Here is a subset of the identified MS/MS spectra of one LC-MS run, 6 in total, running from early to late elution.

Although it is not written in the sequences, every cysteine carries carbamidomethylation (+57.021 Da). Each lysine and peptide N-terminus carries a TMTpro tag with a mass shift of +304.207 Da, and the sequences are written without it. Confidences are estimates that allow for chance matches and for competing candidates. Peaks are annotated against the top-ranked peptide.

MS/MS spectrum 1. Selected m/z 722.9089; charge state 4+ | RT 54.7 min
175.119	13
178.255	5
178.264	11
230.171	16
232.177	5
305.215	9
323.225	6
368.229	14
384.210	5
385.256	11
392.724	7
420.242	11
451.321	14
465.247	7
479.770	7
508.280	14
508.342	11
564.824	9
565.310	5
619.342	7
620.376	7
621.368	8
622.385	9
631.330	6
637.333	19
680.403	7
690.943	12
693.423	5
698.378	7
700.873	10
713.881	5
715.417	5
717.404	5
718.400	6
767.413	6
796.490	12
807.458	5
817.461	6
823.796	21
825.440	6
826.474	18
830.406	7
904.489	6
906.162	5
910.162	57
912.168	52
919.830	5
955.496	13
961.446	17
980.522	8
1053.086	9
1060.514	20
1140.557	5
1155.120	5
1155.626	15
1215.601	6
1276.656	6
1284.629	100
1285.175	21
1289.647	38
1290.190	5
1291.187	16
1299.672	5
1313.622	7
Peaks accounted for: 305.215 is tag ion | 384.210 is b4-17^2 | 392.724 is b4^2 | 420.242 is b1 | 451.321 is y1 | 619.342 is b8^2 | 620.376 is y8^2 | 698.378 is b16^3 | 717.404 is b10^2 | 718.400 is precursor-18^4 | 767.413 is b4-17 | 796.490 is y4 | 817.461 is y12-18^2 | 823.796 is y19^3 | 825.440 is b12^2 | 826.474 is y12^2 | 1053.086 is y16^2
Leading candidate: DAHRPGWLPVSESVTRPTFK, good
Source protein: Titin (Ttn, A2ASS6)
Protein positions: 31662-31681
Species: Mus musculus
Probable co-eluting peptide: CYTTMVPLR (2+, m/z 722.88): 175.119 is y1 | 385.256 is y3 | 830.406 is b4 | 961.446 is b5 | 980.522 is y8 | 1060.514 is b6

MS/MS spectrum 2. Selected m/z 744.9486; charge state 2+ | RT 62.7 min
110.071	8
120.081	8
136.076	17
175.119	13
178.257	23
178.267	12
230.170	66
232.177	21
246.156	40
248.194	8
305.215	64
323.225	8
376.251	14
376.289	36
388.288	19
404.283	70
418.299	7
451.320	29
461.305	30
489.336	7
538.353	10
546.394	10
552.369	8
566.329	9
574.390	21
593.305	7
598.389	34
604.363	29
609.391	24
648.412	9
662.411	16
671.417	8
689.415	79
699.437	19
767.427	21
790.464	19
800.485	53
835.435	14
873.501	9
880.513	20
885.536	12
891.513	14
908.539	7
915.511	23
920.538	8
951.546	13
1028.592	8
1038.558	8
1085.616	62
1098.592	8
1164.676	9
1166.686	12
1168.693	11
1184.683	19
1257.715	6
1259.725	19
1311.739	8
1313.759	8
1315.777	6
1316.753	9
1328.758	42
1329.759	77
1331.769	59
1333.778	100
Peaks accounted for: 136.076 is Y immonium | 305.215 is tag ion | 376.251 is b1 | 451.320 is y1 | 489.336 is b2 | 538.353 is y2 | 604.363 is b3 | 609.391 is y3 | 767.427 is b4 | 880.513 is b5 | 885.536 is y5 | 951.546 is b6
Leading candidate: ALDYIASK, good
Source protein: Alpha-actinin-2 (Actn2, Q9JI91)
Protein positions: 103-110
Species: Mus musculus

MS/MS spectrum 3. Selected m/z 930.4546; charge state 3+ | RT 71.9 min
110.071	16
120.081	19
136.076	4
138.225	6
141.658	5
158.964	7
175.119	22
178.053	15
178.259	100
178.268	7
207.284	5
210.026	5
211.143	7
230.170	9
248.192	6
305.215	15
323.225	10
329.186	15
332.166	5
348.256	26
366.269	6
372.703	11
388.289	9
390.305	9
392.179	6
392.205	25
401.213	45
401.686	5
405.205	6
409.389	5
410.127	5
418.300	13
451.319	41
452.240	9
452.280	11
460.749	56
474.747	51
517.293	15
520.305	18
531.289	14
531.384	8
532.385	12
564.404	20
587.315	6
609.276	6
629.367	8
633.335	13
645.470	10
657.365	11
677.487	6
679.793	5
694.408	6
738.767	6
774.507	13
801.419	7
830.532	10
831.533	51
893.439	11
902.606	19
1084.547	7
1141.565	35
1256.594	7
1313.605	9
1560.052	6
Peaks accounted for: 110.071 is H immonium | 120.081 is F immonium | 175.119 is y1 | 305.215 is tag ion | 329.186 is b3^2 | 372.703 is b4^2 | 392.205 is b5-18^2 | 401.213 is b5^2 | 474.747 is b6^2 | 520.305 is b2 | 531.289 is b7^2 | 587.315 is y5-64 | 629.367 is a3 | 633.335 is b9^2 | 657.365 is b3 | 801.419 is b5 | 1084.547 is y11-64 | 1141.565 is y12-64 | 1256.594 is y13-64 | 1313.605 is y14-64
Leading candidate: TNHSGFLFGFGDGGGGPTQTM(ox)LDR, good
Source protein: Alpha-mannosidase 2C1 (Man2c1, Q91W89)
Protein positions: 451-474
Species: Mus musculus

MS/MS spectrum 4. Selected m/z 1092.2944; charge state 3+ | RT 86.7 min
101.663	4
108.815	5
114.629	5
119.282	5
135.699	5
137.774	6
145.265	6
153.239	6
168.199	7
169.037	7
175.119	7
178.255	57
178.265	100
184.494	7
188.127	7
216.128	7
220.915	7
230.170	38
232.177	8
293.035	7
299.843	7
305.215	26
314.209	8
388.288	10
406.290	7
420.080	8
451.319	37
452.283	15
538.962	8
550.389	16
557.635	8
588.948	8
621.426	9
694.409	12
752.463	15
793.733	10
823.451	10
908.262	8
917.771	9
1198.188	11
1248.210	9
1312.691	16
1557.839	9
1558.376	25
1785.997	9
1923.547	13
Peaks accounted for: 305.215 is tag ion | 451.319 is y1 | 452.283 is b1 | 550.389 is y2 | 621.426 is y3 | 694.409 is b3 | 752.463 is y4 | 823.451 is b4 | 1312.691 is y9
Leading candidate: FLEEEVRPLLKPYGNEMAVK, good
Source protein: Adenylosuccinate lyase (Adsl, P54822)
Protein positions: 460-479
Species: Mus musculus

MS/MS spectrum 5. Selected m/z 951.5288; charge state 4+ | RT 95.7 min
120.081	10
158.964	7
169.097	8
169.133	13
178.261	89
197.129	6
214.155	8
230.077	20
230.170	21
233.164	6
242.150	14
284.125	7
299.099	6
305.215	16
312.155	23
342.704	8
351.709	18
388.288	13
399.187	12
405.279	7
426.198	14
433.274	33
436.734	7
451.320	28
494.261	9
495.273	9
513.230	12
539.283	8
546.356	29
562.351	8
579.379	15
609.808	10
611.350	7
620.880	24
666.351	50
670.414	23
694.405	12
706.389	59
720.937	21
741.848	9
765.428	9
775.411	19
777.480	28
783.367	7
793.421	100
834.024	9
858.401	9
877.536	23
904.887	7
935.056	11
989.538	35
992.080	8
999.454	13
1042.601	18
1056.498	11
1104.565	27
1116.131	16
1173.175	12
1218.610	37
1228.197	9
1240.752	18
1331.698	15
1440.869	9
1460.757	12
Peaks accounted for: 120.081 is F immonium | 169.133 is internal PV-28 | 197.129 is internal PV | 214.155 is internal IQ-28 | 230.077 is internal DN | 242.150 is internal IQ | 305.215 is tag ion | 312.155 is internal PVD | 399.187 is internal SPVD | 405.279 is a1 | 426.198 is internal PVDN | 433.274 is b1 | 451.320 is y1 | 539.283 is internal PVDNI | 546.356 is b2 | 562.351 is y2-17 | 579.379 is y2 | 620.880 is y5^2 | 670.414 is y6^2 | 694.405 is y3 | 706.389 is b3 | 720.937 is y7^2 | 765.428 is a4 | 775.411 is b4-18 | 777.480 is y8^2 | 793.421 is b4 | 834.024 is y9^2 | 877.536 is y10^2 | 935.056 is y11^2 | 989.538 is b6 | 992.080 is y12^2 | 1042.601 is y13^2 | 1104.565 is b7 | 1116.131 is y14^2 | 1218.610 is b8 | 1228.197 is y16-17^2 | 1240.752 is y5 | 1331.698 is b9 | 1440.869 is y7
Leading candidate: QLCSPVDNIQIFTNDSLLTVNKDQK, firm
Source protein: Ubiquitin carboxyl-terminal hydrolase 24 (Usp24, B1AY13)
Protein positions: 990-1014
Species: Mus musculus

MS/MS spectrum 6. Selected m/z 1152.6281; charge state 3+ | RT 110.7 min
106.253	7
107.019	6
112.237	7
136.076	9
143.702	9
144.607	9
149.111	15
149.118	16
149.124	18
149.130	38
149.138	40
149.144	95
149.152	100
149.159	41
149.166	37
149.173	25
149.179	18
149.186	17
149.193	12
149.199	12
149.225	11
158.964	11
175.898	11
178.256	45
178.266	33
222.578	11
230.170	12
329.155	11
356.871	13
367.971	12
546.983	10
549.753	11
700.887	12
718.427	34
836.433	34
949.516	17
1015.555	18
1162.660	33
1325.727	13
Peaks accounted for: 136.076 is Y immonium | 718.427 is y6 | 836.433 is b5 | 949.516 is b6 | 1015.555 is b12^2 | 1162.660 is y10 | 1325.727 is y11
Leading candidate: LDSTDIYNELKETYPAYLPLYVAR, good
Source protein: Tripeptidyl-peptidase 2 (Tpp2, Q64514)
Protein positions: 1049-1072
Species: Mus musculus

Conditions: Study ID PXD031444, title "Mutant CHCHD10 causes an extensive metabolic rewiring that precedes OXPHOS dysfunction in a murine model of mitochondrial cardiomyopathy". Taxon: Mus musculus. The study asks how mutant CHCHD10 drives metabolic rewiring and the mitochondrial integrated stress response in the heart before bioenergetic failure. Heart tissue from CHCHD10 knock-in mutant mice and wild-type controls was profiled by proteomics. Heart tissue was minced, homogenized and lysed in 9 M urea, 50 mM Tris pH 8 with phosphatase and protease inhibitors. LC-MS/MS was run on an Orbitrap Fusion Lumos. Recorded for this sample: material: heart. The protease used was trypsin. Instrument = Orbitrap Fusion Lumos; fragmentation = HCD.